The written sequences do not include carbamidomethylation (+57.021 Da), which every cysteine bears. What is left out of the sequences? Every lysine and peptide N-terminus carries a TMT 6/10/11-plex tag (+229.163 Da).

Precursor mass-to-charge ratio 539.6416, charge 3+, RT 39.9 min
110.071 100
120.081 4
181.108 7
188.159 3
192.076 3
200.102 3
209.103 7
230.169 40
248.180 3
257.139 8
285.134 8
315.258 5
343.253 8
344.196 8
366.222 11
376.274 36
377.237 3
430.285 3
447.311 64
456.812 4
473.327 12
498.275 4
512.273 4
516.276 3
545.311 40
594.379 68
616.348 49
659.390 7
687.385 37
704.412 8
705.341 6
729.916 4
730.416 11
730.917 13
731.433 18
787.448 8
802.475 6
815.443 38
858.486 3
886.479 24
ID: ISDAAQAHFAK (99%)
PTMs: only the fixed ones
Precursor error: -3.6 ppm
Intensity explained: 88%
Backbone bonds with an ion: 10 of 10
Measured neutral mass: 1615.903 Da
Interpreted peaks:
y1	376.27
y2	447.31
y3	594.38
y4	731.43
y4 2+	366.22
y5	802.48
b1	343.25
b2	430.29
b3	545.31
b4	616.35
b5	687.39
b6	815.44
b7	886.48
b8 2+	512.27
a1	315.26
a5	659.39
a6	787.45
a7	858.49
internal AH-CO	181.11
internal AQ	200.10
internal AH	209.10
internal HF-CO	257.14
internal HF	285.13
immonium H	110.07
immonium F	120.08
whole tag	230.17

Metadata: The protease here was trypsin.